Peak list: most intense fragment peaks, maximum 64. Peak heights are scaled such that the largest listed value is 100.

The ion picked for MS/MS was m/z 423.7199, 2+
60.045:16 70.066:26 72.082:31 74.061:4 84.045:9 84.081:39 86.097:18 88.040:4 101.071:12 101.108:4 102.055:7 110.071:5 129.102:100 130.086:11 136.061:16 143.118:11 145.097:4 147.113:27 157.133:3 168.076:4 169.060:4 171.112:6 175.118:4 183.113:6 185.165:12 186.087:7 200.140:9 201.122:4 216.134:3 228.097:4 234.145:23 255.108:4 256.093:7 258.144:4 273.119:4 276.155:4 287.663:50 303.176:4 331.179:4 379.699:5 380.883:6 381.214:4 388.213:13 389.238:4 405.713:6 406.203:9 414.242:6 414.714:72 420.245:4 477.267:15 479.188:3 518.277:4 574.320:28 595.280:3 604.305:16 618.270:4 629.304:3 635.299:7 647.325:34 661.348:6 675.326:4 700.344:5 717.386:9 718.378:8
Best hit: QGSPGSVSK
How sure: almost certain
Alternatives: none close
Chemical formula: C34H59N11O14
Calculated mass: 845.4243 Da
Error: +1.1 ppm
Bonds covered: 7 of 8
Protein: Insulin-like growth factor 2 mRNA-binding protein 3 (IGF2BP3, O00425)
Location: 182-190
Organism: Homo sapiens
Marked peaks: Imm-S = 60.045; Imm-P = 70.066; Imm-V = 72.082; Imm-Q-NH3 = 84.045; Imm-K-NH3 = 84.081; a1 = 101.071; Imm-K = 101.108; y1-H2O = 129.102; y1-NH3 = 130.086; y1 = 147.113; b2-H2O = 168.076; b2-NH3 = 169.060; b2 = 186.087; y2-H2O = 216.134; y2 = 234.145; b3-H2O = 255.108; b3-NH3 = 256.093; b3 = 273.119; y6++ = 287.663; y7++ = 331.179; prec-H2O++ = 414.714; y4 = 420.245; y5 = 477.267; y6 = 574.320; b7-H2O = 595.280; y7 = 661.348; y8 = 718.378

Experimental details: The sample under study is from Homo sapiens. Recorded for this sample: material: glioblastoma cell line cells. How were the ions fragmented? By HCD.